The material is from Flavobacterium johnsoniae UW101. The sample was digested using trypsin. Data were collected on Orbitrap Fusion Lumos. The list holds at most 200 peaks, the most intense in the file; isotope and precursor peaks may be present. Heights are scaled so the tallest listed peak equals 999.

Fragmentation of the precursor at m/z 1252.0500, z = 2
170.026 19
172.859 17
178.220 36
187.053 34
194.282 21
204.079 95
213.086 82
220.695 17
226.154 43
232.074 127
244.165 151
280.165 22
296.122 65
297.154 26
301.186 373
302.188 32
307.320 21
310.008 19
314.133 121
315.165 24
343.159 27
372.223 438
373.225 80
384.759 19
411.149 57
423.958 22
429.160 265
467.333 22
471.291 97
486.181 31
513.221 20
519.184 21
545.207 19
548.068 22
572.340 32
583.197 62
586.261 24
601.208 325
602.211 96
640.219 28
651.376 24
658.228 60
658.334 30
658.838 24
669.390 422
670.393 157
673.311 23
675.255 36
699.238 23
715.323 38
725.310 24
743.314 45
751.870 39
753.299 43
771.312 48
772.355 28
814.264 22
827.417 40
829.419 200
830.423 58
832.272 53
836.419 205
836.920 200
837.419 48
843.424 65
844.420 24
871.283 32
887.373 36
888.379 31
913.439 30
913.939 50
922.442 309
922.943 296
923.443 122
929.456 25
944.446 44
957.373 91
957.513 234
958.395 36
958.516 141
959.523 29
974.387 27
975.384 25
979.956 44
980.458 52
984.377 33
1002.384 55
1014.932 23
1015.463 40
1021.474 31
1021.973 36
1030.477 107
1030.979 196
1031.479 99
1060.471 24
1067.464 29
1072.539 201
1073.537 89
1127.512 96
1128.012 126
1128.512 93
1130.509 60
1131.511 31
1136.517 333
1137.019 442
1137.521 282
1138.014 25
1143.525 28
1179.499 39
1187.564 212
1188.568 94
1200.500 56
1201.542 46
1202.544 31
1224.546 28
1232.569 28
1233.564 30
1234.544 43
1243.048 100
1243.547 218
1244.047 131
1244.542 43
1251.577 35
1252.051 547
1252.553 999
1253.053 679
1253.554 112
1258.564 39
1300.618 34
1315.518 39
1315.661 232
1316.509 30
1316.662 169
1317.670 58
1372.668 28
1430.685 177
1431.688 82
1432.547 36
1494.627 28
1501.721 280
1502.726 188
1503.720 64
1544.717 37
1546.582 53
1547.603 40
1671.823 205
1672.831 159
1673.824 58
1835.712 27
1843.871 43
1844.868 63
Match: GC[Propionamide]PDTDGDGIADKDDKC[Carbamidomethyl]PTVAGPK - 0.75
Measured neutral mass: 2502.085 Da
Matched peaks: 204.08 [a2], 213.09 [internal PD], 226.15 [y2-18], 232.07 [b2], 244.17 [y2], 296.12 [internal PDT-18], 301.19 [y3], 302.19 [y3 isotope], 314.13 [internal PDT], 315.17 [internal ADK], 343.16 [internal GDGI], 372.22 [y4], 373.23 [y4 isotope], 429.16 [internal PDTD], 471.29 [y5], 486.18 [internal PDTDG], 519.18 [internal DDKC[Carbamidomethyl]], 572.34 [y6], 601.21 [internal PDTDGD], 602.21 [internal PDTDGD isotope], 651.38 [y7-18], 658.33 [y12^2], 658.84 [y12^2 isotope], 669.39 [y7], 670.39 [y7 isotope], 699.24 [b7-18], 814.26 [b8-18], 827.42 [y16-18^2], 829.42 [y8], 830.42 [y8 isotope], 832.27 [b8], 836.42 [y16^2], 836.92 [y16^2 isotope], 837.42 [y16^2 2nd isotope], 871.28 [b9-18], 913.44 [y18-18^2], 913.94 [y18-18^2 isotope], 922.44 [y18^2], 922.94 [y18^2 isotope], 923.44 [y18^2 2nd isotope], 957.37 [b18-18^2], 957.51 [y9], 958.52 [y9 isotope], 959.52 [y9 2nd isotope], 974.39 [a10], 975.38 [a10 isotope], 979.96 [y19^2], 980.46 [y19^2 isotope], 984.38 [b10-18], 1002.38 [b10], 1021.47 [y20-18^2], 1021.97 [y20-18^2 isotope], 1030.48 [y20^2], 1030.98 [y20^2 isotope], 1031.48 [y20^2 2nd isotope], 1072.54 [y10], 1073.54 [y10 isotope], 1127.51 [y22-18^2], 1128.01 [y22-18^2 isotope], 1128.51 [y22-18^2 2nd isotope], 1136.52 [y22^2], 1137.02 [y22^2 isotope], 1137.52 [y22^2 2nd isotope], 1138.01 [y22^2 3rd isotope], 1187.56 [y11], 1188.57 [y11 isotope], 1243.05 [parent-18^2], 1243.55 [parent-17^2], 1244.05 [parent-17^2 isotope], 1244.54 [parent-17^2 2nd isotope], 1252.05 [parent^2], 1252.55 [parent^2 isotope], 1253.05 [parent^2 2nd isotope], 1253.55 [parent^2 3rd isotope], 1315.66 [y12], 1316.66 [y12 isotope], 1317.67 [y12 2nd isotope], 1430.69 [y13], 1431.69 [y13 isotope], 1501.72 [y14], 1502.73 [y14 isotope], 1503.72 [y14 2nd isotope], 1546.58 [b15], 1671.82 [y16], 1672.83 [y16 isotope], 1673.82 [y16 2nd isotope], 1843.87 [y18], 1844.87 [y18 isotope]